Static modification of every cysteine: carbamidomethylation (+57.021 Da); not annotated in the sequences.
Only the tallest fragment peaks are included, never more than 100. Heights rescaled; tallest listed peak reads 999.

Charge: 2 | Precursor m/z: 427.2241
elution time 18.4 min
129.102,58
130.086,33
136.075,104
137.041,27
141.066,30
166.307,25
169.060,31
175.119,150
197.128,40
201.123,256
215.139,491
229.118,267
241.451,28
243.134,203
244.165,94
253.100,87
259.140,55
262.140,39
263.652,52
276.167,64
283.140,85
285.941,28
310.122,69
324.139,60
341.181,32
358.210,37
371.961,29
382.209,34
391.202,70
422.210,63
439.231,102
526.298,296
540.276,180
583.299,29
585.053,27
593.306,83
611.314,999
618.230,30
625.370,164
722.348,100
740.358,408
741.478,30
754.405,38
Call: LEATYTR, high, 99%
PTMs: none | Precursor mass error: -0.6 ppm | Explained intensity: 57%
Matched peaks: immonium Y (136.075) | y1+ (175.119) | a2+ (215.139) | b2+ (243.134) | y2-NH3+ (259.140) | y2+ (276.167) | y3+ (439.231) | y4+ (540.276) | y5-H2O+ (593.306) | y5+ (611.314) | y6-H2O+ (722.348) | y6+ (740.358)

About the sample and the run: The proteins were cleaved with trypsin. The measurements used Q Exactive HF as the mass spectrometer and HCD for fragmentation.